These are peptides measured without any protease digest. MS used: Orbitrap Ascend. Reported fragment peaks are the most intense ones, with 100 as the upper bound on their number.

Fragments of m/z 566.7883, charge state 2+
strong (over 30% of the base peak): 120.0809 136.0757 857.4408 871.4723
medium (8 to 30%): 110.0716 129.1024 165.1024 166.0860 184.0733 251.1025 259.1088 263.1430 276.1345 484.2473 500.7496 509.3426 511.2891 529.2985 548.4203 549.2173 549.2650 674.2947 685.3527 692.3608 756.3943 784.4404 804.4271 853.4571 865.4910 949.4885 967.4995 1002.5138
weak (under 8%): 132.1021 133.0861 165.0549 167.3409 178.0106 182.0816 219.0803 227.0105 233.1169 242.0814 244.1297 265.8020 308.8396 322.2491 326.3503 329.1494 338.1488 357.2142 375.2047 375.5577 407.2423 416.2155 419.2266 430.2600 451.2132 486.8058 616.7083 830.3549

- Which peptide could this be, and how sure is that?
  FQTADKLYF, high, 99%

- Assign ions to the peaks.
  120.0809: Imm-F | 136.0757: Imm-Y | 166.0860: y1 | 259.1088: b2-NH3 | 276.1345: b2 | 329.1494: y2 | 357.2142: int(DKL) | 416.2155: int(TADK) | 484.2473: b8(2+) | 685.3527: y5 | 756.3943: y6 | 804.4271: b7 | 857.4408: y7 | 949.4885: b8-H2O | 967.4995: b8
Likely co-fragmented peptide: KPIAVGSMSML, charge 2, m/z 567.31; its peaks: 132.1021: y1 | 263.1430: y2 | 509.3426: b5 | 784.4404: b8 | 871.4723: b9 | 1002.5138: b10